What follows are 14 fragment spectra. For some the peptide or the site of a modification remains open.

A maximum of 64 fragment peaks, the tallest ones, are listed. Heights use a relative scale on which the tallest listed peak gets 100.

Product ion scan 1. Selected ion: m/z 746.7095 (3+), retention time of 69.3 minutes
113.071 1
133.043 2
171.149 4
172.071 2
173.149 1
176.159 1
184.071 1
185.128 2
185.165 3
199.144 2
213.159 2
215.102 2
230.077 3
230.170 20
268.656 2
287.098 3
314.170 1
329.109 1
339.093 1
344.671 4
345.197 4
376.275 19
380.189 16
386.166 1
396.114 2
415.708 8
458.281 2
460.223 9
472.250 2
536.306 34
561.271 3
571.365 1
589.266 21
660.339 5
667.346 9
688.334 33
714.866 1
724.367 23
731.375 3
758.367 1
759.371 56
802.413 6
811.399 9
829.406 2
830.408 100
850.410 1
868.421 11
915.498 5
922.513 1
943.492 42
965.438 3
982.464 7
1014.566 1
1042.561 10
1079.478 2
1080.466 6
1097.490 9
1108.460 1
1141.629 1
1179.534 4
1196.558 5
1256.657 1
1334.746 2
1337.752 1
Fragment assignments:
133.043,Imm-C(cam)
171.149,internal-VV-CO
172.071,internal-NG
185.128,internal-AL
185.165,internal-LV-CO
199.144,internal-VV
213.159,internal-LV
215.102,internal-VD
230.077,internal-DN
230.170,intact tag
268.656,y2²⁺
287.098,internal-DNG
314.170,internal-VVD
345.197,b1
376.275,y1
386.166,internal-VDNG
460.223,b2
536.306,y2
561.271,a3
589.266,b3
660.339,a4
667.346,y3
688.334,b4
724.367,y4
731.375,y12-H2O²⁺
759.371,b5
802.413,a6
811.399,y5
830.408,b6
850.410,y6-H2O
868.421,y6
915.498,a7
943.492,b7
965.438,y7-NH3
982.464,y7
1014.566,a8
1042.561,b8
1079.478,y8-H2O
1080.466,y8-NH3
1097.490,y8
1141.629,b9
1179.534,y9-NH3
1196.558,y9
1256.657,b10
First choice: (+229.16)-DDEVAALVVDNGSGMC(+57.02)K(+229.16)
Estimated probability: 99%
Formula: C87[13C]8H158N22[15N]2O33S2
Theoretical neutral mass: 2237.1074 Da
Error: -0.3 ppm
Order not fixed by the main ion series: none

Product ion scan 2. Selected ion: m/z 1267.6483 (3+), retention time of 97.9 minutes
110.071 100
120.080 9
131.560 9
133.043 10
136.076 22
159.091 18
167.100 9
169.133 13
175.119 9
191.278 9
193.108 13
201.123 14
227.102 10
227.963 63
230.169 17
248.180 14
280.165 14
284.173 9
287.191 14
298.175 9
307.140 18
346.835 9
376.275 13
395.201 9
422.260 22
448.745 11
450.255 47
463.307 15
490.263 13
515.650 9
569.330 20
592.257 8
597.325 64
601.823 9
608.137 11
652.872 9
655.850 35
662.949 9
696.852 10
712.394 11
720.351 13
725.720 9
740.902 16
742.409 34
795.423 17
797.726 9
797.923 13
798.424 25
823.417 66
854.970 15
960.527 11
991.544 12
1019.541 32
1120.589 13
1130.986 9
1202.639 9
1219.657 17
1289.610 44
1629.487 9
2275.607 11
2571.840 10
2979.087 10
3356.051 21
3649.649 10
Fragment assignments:
110.071,Imm-H
120.080,Imm-F
136.076,Imm-Y
159.091,Imm-W
175.119,y1
230.169,intact tag
298.175,b3²⁺
448.745,b6²⁺
490.263,b7-H2O²⁺
655.850,b10²⁺
712.394,b11²⁺
720.351,y6
740.902,b12²⁺
742.409,b4
797.923,b13²⁺
798.424,b13²⁺ iso1
1289.610,y11
First choice: (+229.16)-LDHFPGTIAELGNIEVEYAVLPGWQTSTEEVR selected as M+1
Estimated probability: 50%
Other candidates: (+229.16)-LDHFPGTIAELGN(+0.98)IEVEYAVLPGWQTSTEEVR 40%

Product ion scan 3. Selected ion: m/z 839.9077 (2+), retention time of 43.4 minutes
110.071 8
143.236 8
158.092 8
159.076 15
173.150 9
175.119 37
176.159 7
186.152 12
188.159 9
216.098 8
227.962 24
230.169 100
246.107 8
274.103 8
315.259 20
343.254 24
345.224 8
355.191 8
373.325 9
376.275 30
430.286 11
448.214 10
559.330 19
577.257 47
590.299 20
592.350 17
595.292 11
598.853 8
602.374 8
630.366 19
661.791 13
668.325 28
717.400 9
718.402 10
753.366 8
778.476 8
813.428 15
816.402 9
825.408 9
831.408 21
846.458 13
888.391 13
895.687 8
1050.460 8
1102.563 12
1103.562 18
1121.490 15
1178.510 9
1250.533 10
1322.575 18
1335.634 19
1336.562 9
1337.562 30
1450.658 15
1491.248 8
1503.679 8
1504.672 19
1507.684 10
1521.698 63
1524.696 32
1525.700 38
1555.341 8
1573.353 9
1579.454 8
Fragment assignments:
158.092,y1-NH3
175.119,y1
230.169,intact tag
315.259,a1
343.254,b1
430.286,b2
448.214,y3
559.330,b3
577.257,y4
602.374,a4
630.366,b4
717.400,b5
1102.563,b9
1336.562,y12
First choice: (+229.16)-LSEASQAADESE(+57.02)R
Estimated probability: 70%

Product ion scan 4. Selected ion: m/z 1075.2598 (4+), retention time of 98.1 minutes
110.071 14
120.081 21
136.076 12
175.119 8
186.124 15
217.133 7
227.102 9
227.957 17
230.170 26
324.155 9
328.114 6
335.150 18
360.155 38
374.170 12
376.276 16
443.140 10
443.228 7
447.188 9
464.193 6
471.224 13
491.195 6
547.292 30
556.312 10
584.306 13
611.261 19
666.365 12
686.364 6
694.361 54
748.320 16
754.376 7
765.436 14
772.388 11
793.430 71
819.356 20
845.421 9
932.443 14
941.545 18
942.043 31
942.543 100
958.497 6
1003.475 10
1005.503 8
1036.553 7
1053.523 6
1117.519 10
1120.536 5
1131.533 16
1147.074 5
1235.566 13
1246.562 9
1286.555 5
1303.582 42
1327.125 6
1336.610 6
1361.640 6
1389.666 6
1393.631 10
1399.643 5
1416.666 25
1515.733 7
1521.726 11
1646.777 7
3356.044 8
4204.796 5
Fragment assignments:
110.071,Imm-H
120.081,Imm-F
175.119,y1
230.170,intact tag
324.155,internal-PPE
328.114,internal-PDD
335.150,y2
360.155,internal-PFD
374.170,internal-PEF
443.140,internal-PDDD
447.188,b4-H2O
464.193,y3
471.224,internal-PPEF
491.195,internal-PFDM
584.306,internal-PPEFI
611.261,y4
748.320,y5
819.356,y6
932.443,y7
1003.475,y8
1117.519,y9
1246.562,y10
1286.555,y11-NH3
1303.582,y11
1399.643,y12-NH3
1416.666,y12
1515.733,y13
1521.726,b12
1646.777,y14
First choice: STEFVPDDDTGK(+229.16)PPEFITSPFDMVIGENALAHFEC(+57.02)R
Estimated probability: 90%
Formula: C188[13C]4H286N45[15N]O62S2
Theoretical neutral mass: 4297.0187 Da
Error: -2.0 ppm
Order not fixed by the main ion series: S1-K12, P13-D22

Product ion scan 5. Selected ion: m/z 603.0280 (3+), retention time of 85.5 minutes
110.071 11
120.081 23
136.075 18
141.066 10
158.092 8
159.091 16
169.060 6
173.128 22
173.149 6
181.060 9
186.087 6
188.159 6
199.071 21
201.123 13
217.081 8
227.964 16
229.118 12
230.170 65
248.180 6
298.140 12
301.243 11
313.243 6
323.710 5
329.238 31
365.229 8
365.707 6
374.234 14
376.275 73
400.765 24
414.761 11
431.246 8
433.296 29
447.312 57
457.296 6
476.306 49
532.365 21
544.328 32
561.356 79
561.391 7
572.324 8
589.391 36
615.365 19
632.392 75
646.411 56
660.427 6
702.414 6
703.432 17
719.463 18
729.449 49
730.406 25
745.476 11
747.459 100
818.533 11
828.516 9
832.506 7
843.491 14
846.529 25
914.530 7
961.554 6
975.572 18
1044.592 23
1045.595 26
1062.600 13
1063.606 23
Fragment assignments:
120.081,Imm-F
158.092,internal-AN-CO
173.128,internal-TV-CO
186.087,internal-AN
199.071,internal-ES-H2O
201.123,internal-TV
217.081,internal-ES
229.118,internal-VE
230.170,intact tag
301.243,a1
329.238,b1
376.275,y1
447.312,y2
476.306,b2
544.328,y3-NH3
561.356,y3
561.391,a3
589.391,b3
615.365,y4-NH3
632.392,y4
646.411,b4
719.463,a5
729.449,b5-H2O
745.476,y5
747.459,b5
818.533,a6
828.516,b6-H2O
832.506,y6
846.529,b6
961.554,y7
975.572,b7
1044.592,b8-H2O
1045.595,b8-H2O iso1
1062.600,b8
First choice: (+229.16)-VFIGTVESIANAK(+229.16)
Estimated probability: 99%
Formula: C77[13C]8H141N17[15N]2O23
Theoretical neutral mass: 1806.0657 Da
Error: -1.9 ppm
Source protein: Fragile X messenger ribonucleoprotein 1 homolog (Fmr1, Q9NFU0)
Species: Drosophila melanogaster
Order not fixed by the main ion series: none

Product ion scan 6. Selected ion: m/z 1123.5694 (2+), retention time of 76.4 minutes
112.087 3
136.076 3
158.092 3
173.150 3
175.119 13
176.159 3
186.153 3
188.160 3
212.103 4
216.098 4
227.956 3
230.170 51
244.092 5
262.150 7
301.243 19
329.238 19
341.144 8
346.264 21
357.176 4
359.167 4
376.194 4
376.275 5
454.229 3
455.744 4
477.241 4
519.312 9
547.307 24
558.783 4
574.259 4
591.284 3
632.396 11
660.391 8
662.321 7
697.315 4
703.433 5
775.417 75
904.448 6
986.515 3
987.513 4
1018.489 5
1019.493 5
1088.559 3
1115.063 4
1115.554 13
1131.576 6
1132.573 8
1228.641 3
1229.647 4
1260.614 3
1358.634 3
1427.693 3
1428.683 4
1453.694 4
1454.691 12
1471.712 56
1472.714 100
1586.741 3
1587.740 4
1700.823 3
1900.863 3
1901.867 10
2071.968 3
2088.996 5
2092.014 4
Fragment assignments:
112.087,Imm-R-NH3
158.092,y1-NH3
175.119,y1
212.103,internal-PN
216.098,internal-NT
230.170,intact tag
244.092,internal-NE
262.150,y2
301.243,a1
329.238,b1
341.144,internal-PNE
357.176,internal-NEI
359.167,y3-NH3
376.194,y3
454.229,internal-PNEI
477.241,y4
519.312,a2
547.307,b2
574.259,y5-NH3
591.284,y5
632.396,a3
660.391,b3
662.321,y6
697.315,internal-PNEINE
775.417,b4
904.448,y8
986.515,b6
1018.489,y9
1019.493,y9 iso1
1115.554,b7
1131.576,y10
1132.573,y10 iso1
1228.641,b8
1229.647,b8 iso1
1260.614,y11
1454.691,b10-NH3
1471.712,b10
1472.714,b10 iso1
1586.741,y14
1587.740,y14 iso1
1900.863,y16-NH3
First choice: (+229.16)-VW(+31.99)LDPNEINEIANTNSR
Estimated probability: 90%
Formula: C93[13C]4H153N26[15N]O34
Theoretical neutral mass: 2245.1178 Da
Error: +2.9 ppm
Source protein: Large ribosomal subunit protein eL19 (RpL19, P36241)
Species: Drosophila melanogaster
Order not fixed by the main ion series: P5-N6

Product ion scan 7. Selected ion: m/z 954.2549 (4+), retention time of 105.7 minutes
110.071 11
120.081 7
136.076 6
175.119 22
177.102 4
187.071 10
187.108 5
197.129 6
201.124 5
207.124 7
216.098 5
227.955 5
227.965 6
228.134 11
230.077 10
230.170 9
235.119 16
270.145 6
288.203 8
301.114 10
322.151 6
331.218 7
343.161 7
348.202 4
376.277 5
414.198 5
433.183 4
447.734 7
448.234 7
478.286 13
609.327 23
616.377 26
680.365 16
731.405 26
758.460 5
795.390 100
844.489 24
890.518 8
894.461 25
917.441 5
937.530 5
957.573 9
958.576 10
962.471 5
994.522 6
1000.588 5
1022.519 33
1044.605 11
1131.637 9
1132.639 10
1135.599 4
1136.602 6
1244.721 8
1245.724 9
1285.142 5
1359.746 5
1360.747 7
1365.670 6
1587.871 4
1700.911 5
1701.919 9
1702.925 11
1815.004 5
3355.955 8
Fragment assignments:
110.071,Imm-H
120.081,Imm-F
175.119,y1
187.071,internal-AD
201.124,internal-LS
207.124,internal-PH-CO
216.098,internal-QS
228.134,internal-VQ
230.077,internal-ND
230.170,intact tag
235.119,internal-PH
288.203,y2
301.114,internal-NDA
322.151,internal-SPH
331.218,b1
343.161,internal-DVQ
348.202,internal-PHI
414.198,internal-ADVQ
478.286,b2
609.327,b3
616.377,y5
680.365,b4
731.405,y6
795.390,b5
844.489,y7
894.461,b6
957.573,y8
958.576,y8 iso1
994.522,a7
1022.519,b7
1044.605,y9
1131.637,y10
1132.639,y10 iso1
1135.599,b8
1136.602,b8 iso1
1244.721,y11
1245.724,y11 iso1
1359.746,y12
1360.747,y12 iso1
1700.911,y15
1701.919,y15 iso1
1702.925,y15 iso2
First choice: (+229.16)-TFMADVQINDALQSPHINNLDLSSLLDNTLLR selected as M+3
Estimated probability: 80%
Other candidates: (+229.16)-TFMADVQIN(+0.98)DALQSPHINNLDLSSLLDNTLLR selected as M+2 5%; (+229.16)-TFMADVQINDALQSPHINN(+0.98)LDLSSLLDNTLLR selected as M+2 5%
Source protein: Female sterile (1) M3 (fs(1)M3, Q9W451)
Species: Drosophila melanogaster

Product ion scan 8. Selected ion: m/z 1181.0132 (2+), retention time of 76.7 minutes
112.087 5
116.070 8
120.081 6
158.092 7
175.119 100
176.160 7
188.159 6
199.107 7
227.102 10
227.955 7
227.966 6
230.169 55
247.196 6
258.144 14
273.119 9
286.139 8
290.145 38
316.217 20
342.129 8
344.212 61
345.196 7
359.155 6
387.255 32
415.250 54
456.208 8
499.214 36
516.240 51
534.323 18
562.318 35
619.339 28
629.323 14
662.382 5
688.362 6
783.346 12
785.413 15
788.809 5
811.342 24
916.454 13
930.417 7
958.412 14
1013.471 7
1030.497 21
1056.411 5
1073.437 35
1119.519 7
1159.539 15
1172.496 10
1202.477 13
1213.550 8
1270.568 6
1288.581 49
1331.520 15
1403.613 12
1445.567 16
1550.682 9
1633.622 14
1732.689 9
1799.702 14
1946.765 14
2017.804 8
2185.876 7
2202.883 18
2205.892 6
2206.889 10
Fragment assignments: no assignments
First choice: unknown

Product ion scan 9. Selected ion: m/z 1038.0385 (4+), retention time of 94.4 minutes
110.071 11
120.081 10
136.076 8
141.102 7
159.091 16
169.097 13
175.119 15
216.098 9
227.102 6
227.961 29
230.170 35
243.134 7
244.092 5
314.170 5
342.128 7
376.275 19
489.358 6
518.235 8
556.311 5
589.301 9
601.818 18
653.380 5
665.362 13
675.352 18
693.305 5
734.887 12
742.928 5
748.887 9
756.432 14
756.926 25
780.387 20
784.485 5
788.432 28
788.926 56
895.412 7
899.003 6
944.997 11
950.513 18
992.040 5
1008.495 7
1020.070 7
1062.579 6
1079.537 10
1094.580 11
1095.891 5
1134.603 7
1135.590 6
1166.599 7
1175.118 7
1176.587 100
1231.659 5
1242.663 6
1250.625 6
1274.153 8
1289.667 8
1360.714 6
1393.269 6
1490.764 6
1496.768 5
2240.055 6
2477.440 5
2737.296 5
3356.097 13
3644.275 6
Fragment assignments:
120.081,Imm-F
141.102,internal-PA-CO
159.091,Imm-W
169.097,internal-PA
175.119,y1
216.098,internal-SQ
230.170,intact tag
243.134,internal-LE
244.092,internal-N(+0.98)Q
314.170,internal-LEA
665.362,y5
693.305,b4
780.387,y6
788.926,b10²⁺
895.412,y7
944.997,b13²⁺
1008.495,y8
1079.537,y9
1094.580,b15²⁺
1166.599,b17²⁺
1176.587,y10
1274.153,b19²⁺
1289.667,y11
1360.714,y12
First choice: (+229.16)-M(+15.99)DNSVN(+0.98)QALK(+229.16)PSQWLSGSQLEAIPALDDFTIER
Estimated probability: 45%
Other candidates: (+229.16)-M(+15.99)DNSVNQ(+0.98)ALK(+229.16)PSQWLSGSQLEAIPALDDFTIER 35%

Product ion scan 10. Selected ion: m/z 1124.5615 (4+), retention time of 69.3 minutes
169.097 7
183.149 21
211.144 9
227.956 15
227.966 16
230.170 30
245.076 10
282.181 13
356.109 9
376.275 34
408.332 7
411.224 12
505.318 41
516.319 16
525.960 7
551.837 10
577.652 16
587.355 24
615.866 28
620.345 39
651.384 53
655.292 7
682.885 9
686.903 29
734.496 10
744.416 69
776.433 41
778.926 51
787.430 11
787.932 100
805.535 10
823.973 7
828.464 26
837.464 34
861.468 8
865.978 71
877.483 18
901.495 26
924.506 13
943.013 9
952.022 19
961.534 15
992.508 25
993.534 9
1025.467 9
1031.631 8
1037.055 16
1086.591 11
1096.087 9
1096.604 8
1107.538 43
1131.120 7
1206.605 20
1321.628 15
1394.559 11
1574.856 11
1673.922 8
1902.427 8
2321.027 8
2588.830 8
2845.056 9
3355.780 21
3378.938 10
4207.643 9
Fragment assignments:
169.097,internal-AP
183.149,internal-PI-CO
211.144,internal-PI
230.170,intact tag
245.076,internal-ED
282.181,internal-API
376.275,y1
411.224,internal-PIAE
505.318,y2
516.319,b5²⁺
551.837,b6²⁺
587.355,b7²⁺
615.866,b8²⁺
620.345,y3
651.384,b9²⁺
655.292,internal-PIAEED
686.903,b10²⁺
734.496,b2
744.416,b11²⁺
776.433,y5
778.926,b12-H2O²⁺
787.932,b12²⁺
805.535,b3
828.464,b13-H2O²⁺
837.464,b13²⁺
865.978,b14²⁺
877.483,y6
901.495,b15²⁺
943.013,b16-H2O²⁺
952.022,b16²⁺
992.508,y7
993.534,b17-H2O²⁺
1031.631,b5
1037.055,b18-H2O²⁺
1086.591,b19-H2O²⁺
1107.538,y8
1131.120,b20²⁺
1206.605,y9
1321.628,y10
1574.856,b12
1673.922,b13
First choice: (+229.16)-FK(+229.16)APEAAGAADSVGATTSVAPIAEEDEEDVDDTGVDEK(+229.16) selected as M+1
Estimated probability: 99%
Formula: C183[13C]12H308N43[15N]3O74
Theoretical neutral mass: 4493.2066 Da
Source protein: Nascent polypeptide-associated complex subunit alpha (Nacalpha, Q94518)
Species: Drosophila melanogaster
Order not fixed by the main ion series: F1-K2, P4-E5, T17-A20, P21-E28, G34-V35

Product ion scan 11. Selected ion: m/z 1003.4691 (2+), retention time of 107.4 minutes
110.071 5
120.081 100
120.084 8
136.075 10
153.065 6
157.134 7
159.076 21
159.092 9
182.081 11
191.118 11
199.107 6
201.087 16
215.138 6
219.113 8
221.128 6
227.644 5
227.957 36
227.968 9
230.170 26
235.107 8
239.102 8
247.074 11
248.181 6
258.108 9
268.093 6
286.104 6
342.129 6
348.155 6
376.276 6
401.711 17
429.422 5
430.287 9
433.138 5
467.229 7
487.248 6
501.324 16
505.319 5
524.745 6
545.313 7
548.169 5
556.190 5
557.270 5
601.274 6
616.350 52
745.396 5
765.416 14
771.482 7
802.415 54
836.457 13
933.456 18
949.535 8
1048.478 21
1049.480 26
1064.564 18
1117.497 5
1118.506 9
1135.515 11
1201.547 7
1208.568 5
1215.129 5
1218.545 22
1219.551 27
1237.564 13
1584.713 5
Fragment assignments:
120.081,Imm-F
136.075,Imm-Y
182.081,y1
191.118,internal-FA-CO
201.087,internal-AE
219.113,internal-FA
230.170,intact tag
239.102,y2
247.074,internal-MD
348.155,internal-FAE
430.287,b2
433.138,internal-DE(+57.02)M
501.324,b3
548.169,internal-DE(+57.02)MD
616.350,b4
802.415,b5
933.456,b6
1048.478,b7
1049.480,b7 iso1
1117.497,b8-H2O
1135.515,b8
1218.545,b9-H2O
1219.551,b9-H2O iso1
First choice: (+229.16)-SLADE(+57.02)MDSTFAELAGY
Estimated probability: 75%

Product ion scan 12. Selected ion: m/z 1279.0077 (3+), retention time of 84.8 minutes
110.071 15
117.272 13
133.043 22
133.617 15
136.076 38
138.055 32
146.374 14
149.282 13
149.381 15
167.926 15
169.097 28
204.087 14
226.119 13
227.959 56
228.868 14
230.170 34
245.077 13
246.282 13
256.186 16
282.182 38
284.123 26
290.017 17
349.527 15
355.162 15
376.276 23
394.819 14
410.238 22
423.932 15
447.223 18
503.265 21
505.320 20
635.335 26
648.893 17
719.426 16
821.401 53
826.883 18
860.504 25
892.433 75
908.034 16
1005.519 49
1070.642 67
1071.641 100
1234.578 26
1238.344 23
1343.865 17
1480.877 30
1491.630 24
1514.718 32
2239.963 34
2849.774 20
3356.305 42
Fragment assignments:
133.043,Imm-C(cam)
136.076,Imm-Y
226.119,internal-GAP
230.170,intact tag
282.182,internal-PAL
284.123,internal-PEG
355.162,internal-QPE
376.276,y1
410.238,internal-PALQ
505.320,y2
635.335,b3
821.401,b5
860.504,y5
892.433,b6
1005.519,b7
1070.642,y7
1071.641,y7 iso1
1234.578,b9-H2O
1514.718,b11
First choice: (+229.16)-NQYGEAIC(+57.02)SVYIQPEGAPM(+15.99)PALQPIQNLEK(+229.16) selected as M+2
Estimated probability: 60%
Other candidates: (+229.16)-NQYGEAIC(+57.02)SVYIQPEGAPM(+15.99)PALQ(+0.98)PIQNLEK(+229.16) selected as M+1 5%; (+229.16)-NQYGEAIC(+57.02)SVYIQPEGAP(+15.99)MPALQPIQNLEK(+229.16) selected as M+2 5%; (+229.16)-NQYGEAIC(+57.02)SVYIQPEGAPMP(+15.99)ALQPIQNLEK(+229.16) selected as M+2 5%

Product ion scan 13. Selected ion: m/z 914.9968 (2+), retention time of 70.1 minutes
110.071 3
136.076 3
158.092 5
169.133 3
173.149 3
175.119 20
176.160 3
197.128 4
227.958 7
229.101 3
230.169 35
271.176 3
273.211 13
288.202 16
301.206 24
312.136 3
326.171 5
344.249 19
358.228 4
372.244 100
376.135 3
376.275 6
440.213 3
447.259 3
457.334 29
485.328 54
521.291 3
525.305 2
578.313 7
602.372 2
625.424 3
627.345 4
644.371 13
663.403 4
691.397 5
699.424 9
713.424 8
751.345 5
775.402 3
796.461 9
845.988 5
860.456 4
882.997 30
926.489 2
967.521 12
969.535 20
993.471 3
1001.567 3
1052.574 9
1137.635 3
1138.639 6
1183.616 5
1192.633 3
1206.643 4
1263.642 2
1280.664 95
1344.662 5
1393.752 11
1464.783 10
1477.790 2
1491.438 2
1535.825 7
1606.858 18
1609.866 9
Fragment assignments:
158.092,y1-NH3
169.133,internal-PV-CO
175.119,y1
197.128,internal-PV
229.101,internal-PM
230.169,intact tag
271.176,y2-NH3
273.211,a1
288.202,y2
301.206,b1
326.171,internal-PVE
344.249,a2
372.244,b2
376.135,internal-PMM(+15.99)
440.213,internal-PVEN
457.334,a3
485.328,b3
627.345,y5-NH3
644.371,y5
713.424,b5
796.461,b6-CH4SO
860.456,b6
882.997,prec-CH4SO²⁺
969.535,y8
1052.574,y9-CH4SO
1183.616,y10-CH4SO
1280.664,y11-CH4SO
1344.662,y11
1393.752,y12-CH4SO
1464.783,y13-CH4SO
1477.790,b12-CH4SO
First choice: (+229.16)-AAIPMM(+15.99)PVENIEIR
Estimated probability: 95%
Formula: C77[13C]4H138N19[15N]O23S2
Theoretical neutral mass: 1827.9790 Da
Error: +0.0 ppm
Order not fixed by the main ion series: P4-M5, P7-E9, N10-E12

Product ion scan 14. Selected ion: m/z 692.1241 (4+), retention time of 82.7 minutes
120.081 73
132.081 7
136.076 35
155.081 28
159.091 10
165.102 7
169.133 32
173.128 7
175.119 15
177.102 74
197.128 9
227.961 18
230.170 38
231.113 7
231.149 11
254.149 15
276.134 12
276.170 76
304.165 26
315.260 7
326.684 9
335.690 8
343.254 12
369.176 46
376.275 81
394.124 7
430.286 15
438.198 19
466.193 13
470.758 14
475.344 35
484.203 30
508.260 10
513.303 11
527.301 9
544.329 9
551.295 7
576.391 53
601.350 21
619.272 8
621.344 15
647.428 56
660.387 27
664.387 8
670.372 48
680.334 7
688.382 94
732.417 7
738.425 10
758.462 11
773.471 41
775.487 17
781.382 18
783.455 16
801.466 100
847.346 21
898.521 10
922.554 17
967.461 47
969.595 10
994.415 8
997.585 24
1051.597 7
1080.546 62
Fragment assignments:
120.081,Imm-F
136.076,Imm-Y
155.081,internal-PG
169.133,internal-PV-CO
197.128,internal-PV
230.170,intact tag
254.149,internal-VPG
276.134,internal-FQ
315.260,a1
343.254,b1
369.176,internal-PGVD
376.275,y1
394.124,internal-DDY
430.286,b2
475.344,y2
484.203,internal-PGVDD
527.301,b3-NH3
544.329,b3
576.391,y3
601.350,b4
647.428,y4
660.387,a5
670.372,b5-H2O
688.382,b5
758.462,y5-NH3
773.471,a6
775.487,y5
783.455,b6-H2O
801.466,b6
898.521,b7
922.554,y6
969.595,a8
997.585,b8
1051.597,y7
First choice: (+229.16)-LSNGSLPVPGVDDYAEFQATVK(+229.16)
Estimated probability: 99%
Formula: C119[13C]8H199N27[15N]2O39
Theoretical neutral mass: 2764.4689 Da
Error: -0.6 ppm
Order not fixed by the main ion series: P9-A15

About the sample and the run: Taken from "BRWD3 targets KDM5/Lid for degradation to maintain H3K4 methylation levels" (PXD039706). This sample is of Drosophila melanogaster origin. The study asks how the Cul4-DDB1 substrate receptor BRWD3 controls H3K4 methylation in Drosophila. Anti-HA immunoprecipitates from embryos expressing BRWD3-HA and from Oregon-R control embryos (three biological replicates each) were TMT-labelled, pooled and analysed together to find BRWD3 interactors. Conditions of this sample: material: embryos; time: 18-24 h after egg laying; extract: anti-HA immunoprecipitation; mixed conditions: BRWD3-HA IP and Oregon-R control IP, 3 replicates each. The proteins underwent trypsin digestion. MS2 spectra: HCD, acquired on Orbitrap Fusion.